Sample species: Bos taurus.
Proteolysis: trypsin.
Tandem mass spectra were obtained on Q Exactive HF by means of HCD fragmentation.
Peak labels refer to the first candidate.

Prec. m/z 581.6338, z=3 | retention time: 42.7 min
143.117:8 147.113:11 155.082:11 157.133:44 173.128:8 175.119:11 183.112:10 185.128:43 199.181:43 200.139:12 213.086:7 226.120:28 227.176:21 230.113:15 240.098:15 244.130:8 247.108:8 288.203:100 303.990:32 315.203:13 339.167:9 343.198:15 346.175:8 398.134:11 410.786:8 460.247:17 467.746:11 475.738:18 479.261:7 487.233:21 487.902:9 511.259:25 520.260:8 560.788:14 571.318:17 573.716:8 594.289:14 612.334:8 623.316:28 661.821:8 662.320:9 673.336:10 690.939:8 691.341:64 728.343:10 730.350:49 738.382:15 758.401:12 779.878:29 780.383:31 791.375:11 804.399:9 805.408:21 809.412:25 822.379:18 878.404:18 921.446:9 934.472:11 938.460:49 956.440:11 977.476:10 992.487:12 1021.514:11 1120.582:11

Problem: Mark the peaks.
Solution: {"175.12": "y1 +R", "288.20": "y2 +L", "460.25": "y4 +GD", "623.32": "y5 +Y", "661.82": "y11 2+", "730.35": "y12 2+ +H", "487.23": "y12 3+", "779.88": "y13 2+ +V", "520.26": "y13 3+", "185.13": "b2 +AL", "475.74": "b8 2+", "1021.51": "b9 +A", "511.26": "b9 2+", "1120.58": "b10 +V", "560.79": "b10 2+", "728.34": "b13 2+ +YGD", "804.40": "b7-NH3", "662.32": "b12-NH3 2+", "157.13": "a2", "479.26": "int LVHE", "780.38": "y13 2+ isotope"}

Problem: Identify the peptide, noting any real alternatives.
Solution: ALVHERDEAVYGDLR (very high)